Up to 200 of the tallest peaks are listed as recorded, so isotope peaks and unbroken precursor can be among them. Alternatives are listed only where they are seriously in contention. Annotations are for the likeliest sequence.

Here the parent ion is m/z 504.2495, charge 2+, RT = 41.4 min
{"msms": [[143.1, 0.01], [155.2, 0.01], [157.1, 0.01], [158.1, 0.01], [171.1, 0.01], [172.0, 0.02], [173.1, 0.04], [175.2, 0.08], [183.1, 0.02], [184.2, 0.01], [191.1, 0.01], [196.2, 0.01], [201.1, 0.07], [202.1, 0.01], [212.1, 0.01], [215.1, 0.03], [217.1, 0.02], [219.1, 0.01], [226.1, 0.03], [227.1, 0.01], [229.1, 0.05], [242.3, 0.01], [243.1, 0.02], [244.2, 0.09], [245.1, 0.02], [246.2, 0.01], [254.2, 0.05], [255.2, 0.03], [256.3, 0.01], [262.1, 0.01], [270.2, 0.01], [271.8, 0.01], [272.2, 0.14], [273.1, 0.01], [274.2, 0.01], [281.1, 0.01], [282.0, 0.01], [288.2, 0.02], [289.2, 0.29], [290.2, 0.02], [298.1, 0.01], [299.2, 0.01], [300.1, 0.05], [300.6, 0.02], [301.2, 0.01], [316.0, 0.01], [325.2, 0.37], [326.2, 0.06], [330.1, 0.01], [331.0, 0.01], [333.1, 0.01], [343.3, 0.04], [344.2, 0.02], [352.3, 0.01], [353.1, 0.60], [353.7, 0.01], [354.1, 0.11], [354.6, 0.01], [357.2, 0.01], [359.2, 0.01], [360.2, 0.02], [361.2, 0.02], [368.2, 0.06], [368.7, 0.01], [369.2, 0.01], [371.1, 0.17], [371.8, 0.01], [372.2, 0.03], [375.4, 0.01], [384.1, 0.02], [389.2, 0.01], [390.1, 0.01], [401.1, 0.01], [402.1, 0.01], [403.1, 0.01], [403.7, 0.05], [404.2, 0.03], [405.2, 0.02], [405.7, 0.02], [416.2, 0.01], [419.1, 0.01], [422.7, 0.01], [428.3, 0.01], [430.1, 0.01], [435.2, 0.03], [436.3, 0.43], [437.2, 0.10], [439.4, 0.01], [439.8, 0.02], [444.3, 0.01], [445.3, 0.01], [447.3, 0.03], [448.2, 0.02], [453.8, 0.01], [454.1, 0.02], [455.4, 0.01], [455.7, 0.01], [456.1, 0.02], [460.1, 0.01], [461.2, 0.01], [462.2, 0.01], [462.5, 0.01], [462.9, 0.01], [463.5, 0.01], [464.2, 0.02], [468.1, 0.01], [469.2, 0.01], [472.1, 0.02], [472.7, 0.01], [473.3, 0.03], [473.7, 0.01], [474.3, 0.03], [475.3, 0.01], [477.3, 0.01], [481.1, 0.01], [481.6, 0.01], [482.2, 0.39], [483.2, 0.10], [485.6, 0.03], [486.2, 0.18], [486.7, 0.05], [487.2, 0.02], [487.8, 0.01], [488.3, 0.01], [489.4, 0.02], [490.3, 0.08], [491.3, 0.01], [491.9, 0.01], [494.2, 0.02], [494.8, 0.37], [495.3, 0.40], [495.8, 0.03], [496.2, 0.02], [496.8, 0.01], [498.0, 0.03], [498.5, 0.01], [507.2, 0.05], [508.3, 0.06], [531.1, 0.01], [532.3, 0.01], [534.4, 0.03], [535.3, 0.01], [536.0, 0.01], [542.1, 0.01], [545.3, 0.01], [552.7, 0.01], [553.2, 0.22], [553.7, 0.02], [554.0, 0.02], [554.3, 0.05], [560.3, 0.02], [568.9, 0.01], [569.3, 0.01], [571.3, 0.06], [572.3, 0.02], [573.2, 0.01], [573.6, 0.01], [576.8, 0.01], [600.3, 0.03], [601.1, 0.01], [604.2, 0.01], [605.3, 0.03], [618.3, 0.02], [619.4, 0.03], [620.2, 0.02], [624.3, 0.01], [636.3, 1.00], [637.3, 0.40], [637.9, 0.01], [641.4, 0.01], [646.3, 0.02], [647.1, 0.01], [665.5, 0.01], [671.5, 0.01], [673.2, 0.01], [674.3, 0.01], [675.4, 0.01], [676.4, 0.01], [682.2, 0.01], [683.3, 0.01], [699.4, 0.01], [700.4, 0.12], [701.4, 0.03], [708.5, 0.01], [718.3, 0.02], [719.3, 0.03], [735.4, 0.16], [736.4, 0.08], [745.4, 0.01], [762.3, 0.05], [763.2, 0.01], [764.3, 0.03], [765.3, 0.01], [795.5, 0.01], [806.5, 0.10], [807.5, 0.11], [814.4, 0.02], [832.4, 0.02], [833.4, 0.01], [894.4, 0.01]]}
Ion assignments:
mz,ion
175.2,y1 +R
289.2,y2 +N
436.3,y3 +F
507.2,y4 +A
636.3,y5 +E
735.4,y6 +V
806.5,y7 +A
201.1,b2 +EA
272.2,b3 +A
371.1,b4 +V
571.3,b6 +EA
718.3,b7 +F
490.3,y4-NH3
618.3,y5-H2O
619.4,y5-NH3
183.1,b2-H2O
353.1,b4-H2O
482.2,b5-H2O
553.2,b6-H2O
700.4,b7-H2O
173.1,a2
244.2,a3
343.3,a4
494.8,prec-H2O^2+
437.2,y3 iso1
483.2,b5-H2O iso1
491.3,y4-NH3 iso1
572.3,b6 iso1
637.3,y5 iso1
701.4,b7-H2O iso1
736.4,y6 iso1
Rank 1: EAAVEAFNR picked at isotope +1 (prob. 0.90); else LC(+57.02)EAYVPR (prob. 0.05)
PTMs: none
Elemental formula: C43H67N13O15
Theoretical neutral mass: 1005.4880 Da
Neutral mass: 1006.484 Da (M+1 peak)
Order not shown by the fragments: E1-A2

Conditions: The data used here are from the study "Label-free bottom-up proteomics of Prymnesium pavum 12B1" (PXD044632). This sample is of Prymnesium parvum origin. Experimental condition: strain: 12B1; material: lyophilized cell pellet; extract: tryptic peptides (urea/SDS lysate). Enzyme used for proteolysis: trypsin. MS instrument: Orbitrap Fusion | fragmentation: CID. Expect fragment mass errors of up to 0.5 m/z.